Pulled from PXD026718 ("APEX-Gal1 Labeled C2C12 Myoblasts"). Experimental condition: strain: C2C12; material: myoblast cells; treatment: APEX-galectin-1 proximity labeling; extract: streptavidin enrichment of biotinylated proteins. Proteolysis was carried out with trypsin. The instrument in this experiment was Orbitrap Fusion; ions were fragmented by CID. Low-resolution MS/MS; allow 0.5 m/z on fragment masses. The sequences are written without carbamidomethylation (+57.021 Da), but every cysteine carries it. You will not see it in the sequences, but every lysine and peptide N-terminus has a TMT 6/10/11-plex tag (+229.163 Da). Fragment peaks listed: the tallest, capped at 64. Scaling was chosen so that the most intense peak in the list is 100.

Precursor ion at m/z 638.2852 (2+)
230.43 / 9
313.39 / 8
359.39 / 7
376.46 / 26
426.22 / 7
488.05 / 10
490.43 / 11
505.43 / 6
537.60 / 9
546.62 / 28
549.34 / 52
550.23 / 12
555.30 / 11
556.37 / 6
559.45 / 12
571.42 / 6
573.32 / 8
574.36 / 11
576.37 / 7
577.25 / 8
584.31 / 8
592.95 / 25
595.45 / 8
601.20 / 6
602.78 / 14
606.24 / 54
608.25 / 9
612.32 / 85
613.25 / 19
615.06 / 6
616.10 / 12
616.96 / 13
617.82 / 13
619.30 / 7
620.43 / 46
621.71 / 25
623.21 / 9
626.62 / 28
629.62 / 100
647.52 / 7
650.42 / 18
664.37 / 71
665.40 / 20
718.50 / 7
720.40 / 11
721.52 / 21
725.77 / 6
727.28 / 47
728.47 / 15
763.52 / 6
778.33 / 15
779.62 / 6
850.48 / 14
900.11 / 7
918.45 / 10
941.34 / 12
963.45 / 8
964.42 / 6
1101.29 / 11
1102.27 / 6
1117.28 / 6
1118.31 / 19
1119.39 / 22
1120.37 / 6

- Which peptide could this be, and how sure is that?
    GFDDNYCR: very high, 98%

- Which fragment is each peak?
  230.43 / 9 none
313.39 / 8 none
359.39 / 7 none
376.46 / 26 none
426.22 / 7 none
488.05 / 10 none
490.43 / 11 none
505.43 / 6 none
537.60 / 9 none
546.62 / 28 none
549.34 / 52 b3
550.23 / 12 b3 isotope
555.30 / 11 none
556.37 / 6 none
559.45 / 12 none
571.42 / 6 none
573.32 / 8 none
574.36 / 11 none
576.37 / 7 none
577.25 / 8 none
584.31 / 8 none
592.95 / 25 none
595.45 / 8 none
601.20 / 6 none
602.78 / 14 none
606.24 / 54 none
608.25 / 9 none
612.32 / 85 y4
613.25 / 19 y4 isotope
615.06 / 6 none
616.10 / 12 none
616.96 / 13 none
617.82 / 13 none
619.30 / 7 none
620.43 / 46 none
621.71 / 25 none
623.21 / 9 none
626.62 / 28 none
629.62 / 100 parent-H2O 2+
647.52 / 7 none
650.42 / 18 none
664.37 / 71 b4
665.40 / 20 b4 isotope
718.50 / 7 none
720.40 / 11 none
721.52 / 21 none
725.77 / 6 none
727.28 / 47 y5
728.47 / 15 y5 isotope
763.52 / 6 none
778.33 / 15 b5
779.62 / 6 none
850.48 / 14 none
900.11 / 7 none
918.45 / 10 none
941.34 / 12 b6
963.45 / 8 none
964.42 / 6 none
1101.29 / 11 none
1102.27 / 6 none
1117.28 / 6 none
1118.31 / 19 none
1119.39 / 22 none
1120.37 / 6 none